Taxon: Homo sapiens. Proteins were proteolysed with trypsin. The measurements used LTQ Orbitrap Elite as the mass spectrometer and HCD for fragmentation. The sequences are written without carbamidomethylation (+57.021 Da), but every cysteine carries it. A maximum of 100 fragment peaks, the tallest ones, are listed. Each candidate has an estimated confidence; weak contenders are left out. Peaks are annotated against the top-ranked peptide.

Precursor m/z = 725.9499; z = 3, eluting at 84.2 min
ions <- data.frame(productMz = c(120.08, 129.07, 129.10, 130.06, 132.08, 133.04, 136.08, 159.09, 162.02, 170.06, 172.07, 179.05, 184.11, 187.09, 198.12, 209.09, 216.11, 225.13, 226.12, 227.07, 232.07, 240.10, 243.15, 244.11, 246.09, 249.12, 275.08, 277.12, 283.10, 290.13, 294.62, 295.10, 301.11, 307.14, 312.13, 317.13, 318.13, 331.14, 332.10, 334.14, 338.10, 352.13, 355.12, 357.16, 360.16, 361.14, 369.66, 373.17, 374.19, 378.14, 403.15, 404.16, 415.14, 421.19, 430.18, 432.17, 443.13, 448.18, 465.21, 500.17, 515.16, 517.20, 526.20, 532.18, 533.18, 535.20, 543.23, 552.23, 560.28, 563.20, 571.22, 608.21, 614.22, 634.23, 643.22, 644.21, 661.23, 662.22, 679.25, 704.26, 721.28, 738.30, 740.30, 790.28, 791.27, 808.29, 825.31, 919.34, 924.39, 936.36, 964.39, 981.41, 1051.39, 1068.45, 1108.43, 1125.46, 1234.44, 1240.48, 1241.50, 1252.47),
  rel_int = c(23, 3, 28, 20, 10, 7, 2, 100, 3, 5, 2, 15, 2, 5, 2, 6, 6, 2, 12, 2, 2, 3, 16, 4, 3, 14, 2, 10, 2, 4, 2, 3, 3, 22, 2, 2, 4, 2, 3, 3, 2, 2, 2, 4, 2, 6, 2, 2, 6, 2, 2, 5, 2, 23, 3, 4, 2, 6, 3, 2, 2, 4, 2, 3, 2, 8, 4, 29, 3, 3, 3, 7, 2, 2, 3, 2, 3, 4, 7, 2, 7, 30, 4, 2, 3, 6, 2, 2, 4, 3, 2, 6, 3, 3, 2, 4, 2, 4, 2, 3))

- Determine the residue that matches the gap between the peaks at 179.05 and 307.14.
  The interval measures 128.09 and matches lysine (K), residue mass 128.09.

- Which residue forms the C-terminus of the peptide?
  C, that is, cysteine.

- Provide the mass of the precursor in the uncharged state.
  Neutral mass = 3 × (m/z − 1.00728) = 2174.828 Da.

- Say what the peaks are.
  y1 = 179.05 | y2 = 307.14 | y3 = 421.19 | y4 = 552.23 | y5 = 738.30 | y5 2+ = 369.66 | y6 = 924.39 | y7 = 981.41 | y9 = 1125.46 | y10 = 1240.48 | b2 = 277.12 | b3 = 334.14 | b4 = 448.18 | b5 = 608.21 | b6 = 679.25 | b7 = 808.29 | b8 = 936.36 | b9 = 1051.39 | b12 = 1252.47 | y3-NH3 = 404.16 | y4-NH3 = 535.20 | y5-NH3 = 721.28 | y5-NH3 2+ = 361.14 | y7-NH3 = 964.39 | y9-NH3 = 1108.43 | y12-H2O 2+ = 740.30 | b6-H2O = 661.23 | b6-NH3 = 662.22 | b7-H2O = 790.28 | b7-NH3 = 791.27 | b12-H2O = 1234.44 | a2 = 249.12 | int. GN = 172.07 | int. GW-CO = 216.11 | int. CA = 232.07 | int. NK = 243.15 | int. GW = 244.11 | int. MN = 246.09 | int. NC = 275.08 | int. EGN-H2O = 283.10 | int. WM-CO = 290.13 | int. EGN = 301.11 | int. WM = 318.13 | int. SGW = 331.14 | int. GNC = 332.10 | int. WW = 373.17 | int. MNK = 374.19 | int. GWW = 430.18 | int. WMN = 432.17 | Imm-F = 120.08 | Imm-C(cam) = 133.04 | Imm-W = 159.09

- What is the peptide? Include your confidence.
  FEGNCAEQDGSGWWMNKC (almost certain, 99%)

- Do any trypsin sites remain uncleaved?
  1, C-terminal to K17.

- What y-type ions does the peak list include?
  y1, y2, y3, y4, y5, y6, y7, y9 and y10.

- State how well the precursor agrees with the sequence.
  The calculated m/z is 725.9488, so the error is +1.6 ppm.